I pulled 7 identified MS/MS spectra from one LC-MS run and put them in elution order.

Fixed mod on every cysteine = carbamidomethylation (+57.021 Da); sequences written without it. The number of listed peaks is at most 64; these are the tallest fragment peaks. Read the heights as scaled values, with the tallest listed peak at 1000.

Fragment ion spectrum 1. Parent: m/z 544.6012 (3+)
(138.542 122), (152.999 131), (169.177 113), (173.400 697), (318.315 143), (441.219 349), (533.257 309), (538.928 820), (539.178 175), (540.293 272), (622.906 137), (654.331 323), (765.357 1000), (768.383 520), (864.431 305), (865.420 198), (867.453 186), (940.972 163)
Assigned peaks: 441.219 [y3] | 540.293 [y4] | 654.331 [y5] | 768.383 [y6] | 867.453 [y7] | 765.357 [b7] | 864.431 [b8] | 533.257 [y9-18^2] | 538.928 [precursor-17^3]
Top hit: GRFSTSEVNNVEHR
Confidence: 90%
Other contenders: nothing close
Precursor error: +0.4 ppm

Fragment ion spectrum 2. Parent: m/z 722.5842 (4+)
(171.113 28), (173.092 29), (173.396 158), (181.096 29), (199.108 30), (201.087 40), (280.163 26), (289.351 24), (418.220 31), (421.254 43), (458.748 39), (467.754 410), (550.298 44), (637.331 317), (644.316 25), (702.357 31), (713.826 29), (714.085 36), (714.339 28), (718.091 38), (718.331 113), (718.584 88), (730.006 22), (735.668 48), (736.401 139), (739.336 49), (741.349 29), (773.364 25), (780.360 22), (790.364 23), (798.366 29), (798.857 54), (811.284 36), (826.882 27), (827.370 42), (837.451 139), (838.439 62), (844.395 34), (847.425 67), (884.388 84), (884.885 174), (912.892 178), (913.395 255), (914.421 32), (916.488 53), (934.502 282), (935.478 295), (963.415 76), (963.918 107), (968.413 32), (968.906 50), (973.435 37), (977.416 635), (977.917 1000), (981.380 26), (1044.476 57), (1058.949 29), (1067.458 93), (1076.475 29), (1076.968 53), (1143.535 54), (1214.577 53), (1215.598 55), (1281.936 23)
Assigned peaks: 421.254 [y3] | 550.298 [y4] | 637.331 [y5] | 736.401 [y6] | 837.451 [y7] | 934.502 [y8] | 467.754 [y8^2] | 418.220 [b3] | 644.316 [b5] | 773.364 [b6] | 844.395 [b7] | 973.435 [b8] | 1044.476 [b9] | 1143.535 [b10] | 1214.577 [b11] | 798.366 [b14^2] | 826.882 [b15^2] | 884.388 [b16^2] | 912.892 [b17^2] | 977.416 [b18^2] | 1076.475 [b20^2] | 916.488 [y8-18] | 458.748 [y8-18^2] | 827.370 [b7-17] | 968.413 [b18-18^2] | 968.906 [b18-17^2] | 1067.458 [b20-18^2] | 718.091 [precursor-18^4] | 718.331 [precursor-17^4] | 171.113 [AV internal] | 173.092 [EA-28 internal] | 181.096 [PT-18 internal] | 199.108 [PT internal] | 201.087 [EA internal] | 718.584 [precursor-17^4 M+1] | 884.885 [b16^2 M+1] | 913.395 [b17^2 M+1] | 977.917 [b18^2 M+1] | 1076.968 [b20^2 M+1]
Top hit: RFNPEEAEAVAHEDGDGEPTVSEVFR
Confidence: 99%
Other contenders: nothing close
Precursor error: +0.7 ppm

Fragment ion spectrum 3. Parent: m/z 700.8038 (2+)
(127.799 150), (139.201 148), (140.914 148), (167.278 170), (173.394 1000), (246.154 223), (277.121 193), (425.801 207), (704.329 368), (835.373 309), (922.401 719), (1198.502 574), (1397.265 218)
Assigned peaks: 246.154 [y2] | 704.329 [y6] | 835.373 [y7] | 922.401 [y8] | 1198.502 [y10] | 277.121 [FE internal]
Top hit: TTFESMLDDDAR
Confidence: 90%
Other contenders: nothing close
Precursor error: +0.3 ppm

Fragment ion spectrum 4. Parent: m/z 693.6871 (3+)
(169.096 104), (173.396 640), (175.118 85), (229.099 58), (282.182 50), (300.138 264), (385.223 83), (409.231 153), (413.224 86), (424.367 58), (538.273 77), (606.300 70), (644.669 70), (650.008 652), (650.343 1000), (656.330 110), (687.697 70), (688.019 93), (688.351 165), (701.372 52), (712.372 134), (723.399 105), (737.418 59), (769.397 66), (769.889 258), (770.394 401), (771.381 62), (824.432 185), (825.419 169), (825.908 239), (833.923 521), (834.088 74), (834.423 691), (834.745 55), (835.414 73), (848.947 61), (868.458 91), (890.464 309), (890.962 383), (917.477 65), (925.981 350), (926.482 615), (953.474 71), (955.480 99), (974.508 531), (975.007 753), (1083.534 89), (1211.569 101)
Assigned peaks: 175.118 [y1] | 409.231 [y3] | 538.273 [y4] | 723.399 [y6] | 824.432 [y7] | 955.480 [y8] | 1083.534 [y9] | 606.300 [y10^2] | 712.372 [y12^2] | 769.889 [y13^2] | 833.923 [y14^2] | 890.464 [y15^2] | 925.981 [y16^2] | 974.508 [y17^2] | 650.008 [y17^3] | 229.099 [b2] | 300.138 [b3] | 413.224 [b4] | 769.397 [b7] | 868.458 [b8] | 825.419 [y14-17^2] | 917.477 [y16-17^2] | 688.019 [precursor-17^3] | 282.182 [PAI internal] | 650.343 [y17^3 M+1] | 688.351 [precursor-17^3 M+1] | 770.394 [y13^2 M+1] | 834.423 [y14^2 M+1] | 890.962 [y15^2 M+1] | 926.482 [y16^2 M+1] | 975.007 [y17^2 M+1]
Top hit: MPAIQDLVQQMTGKEPHR
Confidence: 99%
Other contenders: nothing close
Precursor error: -0.3 ppm

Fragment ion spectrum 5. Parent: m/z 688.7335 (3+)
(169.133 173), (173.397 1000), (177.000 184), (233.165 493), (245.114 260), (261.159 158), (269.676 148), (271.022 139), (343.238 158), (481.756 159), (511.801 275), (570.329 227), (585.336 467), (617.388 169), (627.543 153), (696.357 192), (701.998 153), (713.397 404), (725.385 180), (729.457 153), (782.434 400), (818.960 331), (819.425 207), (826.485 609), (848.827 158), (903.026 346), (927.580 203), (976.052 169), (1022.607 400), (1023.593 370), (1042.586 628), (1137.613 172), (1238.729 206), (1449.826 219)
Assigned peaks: 343.238 [y3] | 585.336 [y6] | 713.397 [y7] | 826.485 [y8] | 1022.607 [y10] | 511.801 [y10^2] | 1137.613 [y11] | 976.052 [y19^2] | 261.159 [b2] | 927.580 [b9] | 1042.586 [b10] | 570.329 [b11^2] | 1238.729 [b12] | 696.357 [y7-17] | 233.165 [a2]
Top hit: LFGGKLPTIDPVIQGANPVK
Confidence: 90%
Other contenders: nothing close
Precursor error: +0.4 ppm

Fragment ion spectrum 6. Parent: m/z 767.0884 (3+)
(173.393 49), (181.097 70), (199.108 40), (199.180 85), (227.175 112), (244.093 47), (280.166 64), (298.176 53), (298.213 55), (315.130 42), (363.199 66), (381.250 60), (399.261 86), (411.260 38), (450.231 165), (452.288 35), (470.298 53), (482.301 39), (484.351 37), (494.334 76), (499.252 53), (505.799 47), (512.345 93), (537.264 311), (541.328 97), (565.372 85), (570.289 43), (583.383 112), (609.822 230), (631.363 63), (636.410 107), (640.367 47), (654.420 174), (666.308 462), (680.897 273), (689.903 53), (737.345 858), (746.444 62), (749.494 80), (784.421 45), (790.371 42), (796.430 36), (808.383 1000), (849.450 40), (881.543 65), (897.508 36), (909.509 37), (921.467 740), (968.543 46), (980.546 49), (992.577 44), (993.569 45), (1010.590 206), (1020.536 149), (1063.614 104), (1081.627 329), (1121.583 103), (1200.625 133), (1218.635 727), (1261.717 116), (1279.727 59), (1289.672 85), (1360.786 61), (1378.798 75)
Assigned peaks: 363.199 [y3] | 450.231 [y4] | 537.264 [y5] | 666.308 [y6] | 737.345 [y7] | 808.383 [y8] | 921.467 [y9] | 1020.536 [y10] | 1121.583 [y11] | 1218.635 [y12] | 609.822 [y12^2] | 1289.672 [y13] | 227.175 [b2] | 298.213 [b3] | 399.261 [b4] | 512.345 [b5] | 583.383 [b6] | 654.420 [b7] | 881.543 [b9] | 1010.590 [b10] | 1081.627 [b11] | 1279.727 [b13] | 1378.798 [b14] | 790.371 [y8-18] | 1200.625 [y12-18] | 381.250 [b4-18] | 494.334 [b5-18] | 565.372 [b6-18] | 636.410 [b7-18] | 749.494 [b8-18] | 992.577 [b10-18] | 993.569 [b10-17] | 1063.614 [b11-18] | 1261.717 [b13-18] | 1360.786 [b14-18] | 199.180 [a2] | 484.351 [a5] | 181.097 [PT-18 internal] | 199.108 [PT internal] | 244.093 [NE internal] | 280.166 [PTV-18 internal] | 298.176 [PTV internal] | 315.130 [NEA internal] | 411.260 [PTVI internal] | 482.301 [PTVIA internal]
Top hit: LLATLAALNEAPTVIAAESSTSR
Confidence: 99%
Other contenders: nothing close
Precursor error: +0.1 ppm

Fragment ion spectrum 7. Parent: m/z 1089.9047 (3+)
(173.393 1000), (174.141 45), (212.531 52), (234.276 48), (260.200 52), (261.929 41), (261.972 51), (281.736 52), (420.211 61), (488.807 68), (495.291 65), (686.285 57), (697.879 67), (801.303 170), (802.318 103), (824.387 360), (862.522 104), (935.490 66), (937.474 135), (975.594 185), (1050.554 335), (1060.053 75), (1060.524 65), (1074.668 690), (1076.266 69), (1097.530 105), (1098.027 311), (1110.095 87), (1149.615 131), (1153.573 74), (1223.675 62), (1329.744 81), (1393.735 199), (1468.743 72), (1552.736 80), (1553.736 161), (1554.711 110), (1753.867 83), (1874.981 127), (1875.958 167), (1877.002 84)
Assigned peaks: 420.211 [y4] | 824.387 [y8] | 937.474 [y9] | 1050.554 [y10] | 1149.615 [y11] | 1393.735 [y13] | 1097.530 [y20^2] | 862.522 [b8] | 975.594 [b9] | 1074.668 [b10] | 1874.981 [b17] | 1060.053 [b19^2] | 1329.744 [y13-64] | 686.285 [PWTDGE internal]
Top hit: VRPLPGLELVPWTDGEDPFVLLGSM(ox)ISDAK
Confidence: 90%
Other contenders: nothing close
Precursor error: +0.8 ppm

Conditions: Species of origin: Ferrimicrobium acidiphilum DSM 19497. Experimental condition: run type: fraction series; strain: DSM 19497; material: cells; fraction: basic reverse phase fraction 04. Proteins were subjected to digestion with trypsin. Instrument: Orbitrap Fusion; fragmentation: HCD.